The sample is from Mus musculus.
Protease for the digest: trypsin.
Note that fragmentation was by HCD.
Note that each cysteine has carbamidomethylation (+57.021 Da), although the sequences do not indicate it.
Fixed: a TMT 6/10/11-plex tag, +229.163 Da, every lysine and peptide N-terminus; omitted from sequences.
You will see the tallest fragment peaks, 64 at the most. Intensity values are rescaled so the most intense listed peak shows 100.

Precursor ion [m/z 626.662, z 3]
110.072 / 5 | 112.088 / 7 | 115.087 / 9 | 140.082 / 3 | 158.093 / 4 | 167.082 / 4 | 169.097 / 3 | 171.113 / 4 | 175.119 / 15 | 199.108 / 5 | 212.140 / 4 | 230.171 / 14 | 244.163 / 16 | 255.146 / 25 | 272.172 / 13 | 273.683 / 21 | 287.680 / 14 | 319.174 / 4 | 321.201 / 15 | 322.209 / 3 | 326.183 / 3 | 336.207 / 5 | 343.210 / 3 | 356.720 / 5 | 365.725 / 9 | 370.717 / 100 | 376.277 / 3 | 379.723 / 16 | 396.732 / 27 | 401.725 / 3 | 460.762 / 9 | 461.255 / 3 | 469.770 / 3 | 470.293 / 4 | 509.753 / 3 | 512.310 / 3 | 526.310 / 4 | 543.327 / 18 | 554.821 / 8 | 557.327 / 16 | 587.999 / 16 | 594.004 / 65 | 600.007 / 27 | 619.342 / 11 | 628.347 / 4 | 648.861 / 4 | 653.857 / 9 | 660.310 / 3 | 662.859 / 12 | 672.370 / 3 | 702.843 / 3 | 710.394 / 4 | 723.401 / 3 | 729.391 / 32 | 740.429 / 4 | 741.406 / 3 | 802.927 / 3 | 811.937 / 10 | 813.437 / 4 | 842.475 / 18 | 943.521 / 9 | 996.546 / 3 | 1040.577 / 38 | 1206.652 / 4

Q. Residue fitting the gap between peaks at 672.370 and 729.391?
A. The step is 57.021; glycine (G) has residue mass 57.021 and matches it.

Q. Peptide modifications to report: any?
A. Yes: phosphorylation on S5.

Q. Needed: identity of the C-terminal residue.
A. Arginine (R)

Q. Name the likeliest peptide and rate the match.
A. TRSPS(ph)PTLGESLAPR, very high

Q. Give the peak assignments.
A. 112.088 immonium R-NH3; 158.093 y1-NH3; 169.097 internal-AP; 171.113 internal-LG; 175.119 y1; 199.108 internal-PT; 230.171 whole tag; 244.163 b2++; 255.146 y2-NH3; 272.172 y2; 287.680 b3++; 326.183 y3-NH3; 336.207 b4++; 343.210 y3; 370.717 b5-H3PO4++; 469.770 b7-H3PO4++; 470.293 b2-NH3; 509.753 b7-H2O++; 526.310 b8-H3PO4++; 543.327 y5; 554.821 b9-H3PO4++; 557.327 b3-NH3; 594.004 precursor-H3PO4+++; 619.342 b10-H3PO4++; 662.859 b11-H3PO4++; 672.370 y6; 702.843 b11-H2O++; 729.391 y7; 740.429 b5-H3PO4; 842.475 y8; 943.521 y9; 1040.577 y10; 1206.652 y12-H3PO4

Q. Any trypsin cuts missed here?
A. Cleavage was missed after R2, for a total of 1.

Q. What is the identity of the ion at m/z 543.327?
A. The ion observed at m/z 543.327 is y5. It represents the last 5 residues (SLAPR), charge 1+.

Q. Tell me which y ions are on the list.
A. y1, y2, y3, y5, y6, y7, y8, y9 and y10.